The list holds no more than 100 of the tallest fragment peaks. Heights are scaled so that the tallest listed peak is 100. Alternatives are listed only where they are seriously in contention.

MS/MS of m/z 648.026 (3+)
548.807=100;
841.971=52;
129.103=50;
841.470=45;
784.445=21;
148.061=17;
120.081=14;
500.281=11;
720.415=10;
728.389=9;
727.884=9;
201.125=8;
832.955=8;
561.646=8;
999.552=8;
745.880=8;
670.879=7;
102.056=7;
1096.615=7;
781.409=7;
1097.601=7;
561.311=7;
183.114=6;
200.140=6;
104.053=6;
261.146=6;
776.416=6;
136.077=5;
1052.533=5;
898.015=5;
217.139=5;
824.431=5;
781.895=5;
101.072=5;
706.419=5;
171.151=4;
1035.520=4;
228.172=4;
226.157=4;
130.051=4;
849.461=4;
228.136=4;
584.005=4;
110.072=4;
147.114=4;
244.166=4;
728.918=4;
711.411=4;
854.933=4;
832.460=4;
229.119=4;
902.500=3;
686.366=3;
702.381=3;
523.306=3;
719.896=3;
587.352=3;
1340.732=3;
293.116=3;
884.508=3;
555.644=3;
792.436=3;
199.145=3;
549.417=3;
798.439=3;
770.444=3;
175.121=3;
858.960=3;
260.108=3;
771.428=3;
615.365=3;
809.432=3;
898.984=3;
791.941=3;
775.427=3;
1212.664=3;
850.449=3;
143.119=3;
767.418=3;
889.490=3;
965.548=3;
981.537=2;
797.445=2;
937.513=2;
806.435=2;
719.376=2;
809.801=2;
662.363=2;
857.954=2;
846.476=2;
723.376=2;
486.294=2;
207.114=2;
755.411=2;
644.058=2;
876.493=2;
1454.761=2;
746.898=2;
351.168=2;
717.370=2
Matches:
* VKSELEKIREQVQNIE, 90%
Modifications: none
Elemental formula: C83H144N24O29
Bonds covered: 7 of 15
Source protein: UPF0701 protein YloC (DEACI_0135, A0A8S0Y4B4)
Protein positions: 277-292
Assignments: {"148.061": "y1", "261.146": "y2", "857.954": "y14^2", "228.172": "b2", "686.366": "b6", "1340.732": "b11", "670.879": "b11^2", "720.415": "b12^2", "784.445": "b13^2", "841.470": "b14^2", "898.015": "b15^2", "130.051": "y1-H2O", "797.445": "b7-NH3", "662.363": "b11-NH3^2", "711.411": "b12-H2O^2", "775.427": "b13-H2O^2", "832.460": "b14-H2O^2", "832.955": "b14-NH3^2", "889.490": "b15-NH3^2", "101.072": "imm. Q", "102.056": "imm. E", "841.971": "b14^2 iso1"}

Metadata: The sample is from Acididesulfobacillus acetoxydans. Cells sonicated, proteins reduced, alkylated, captured by protein aggregation capture, trypsin digested, C8 cleanup; nanoLC EASY-nLC1000 C18 50 min gradient, Orbitrap Exploris 480 DDA, MaxQuant LFQ. Sample details: strain: DSM 29876; material: cells; medium: anoxic basal medium with glycerol and yeast extract; time: mid-exponential phase; treatment: nitrate as electron acceptor (20 mM nitrate). Protein digestion was performed with trypsin. Fragmentation: HCD; instrument: Orbitrap Exploris 480.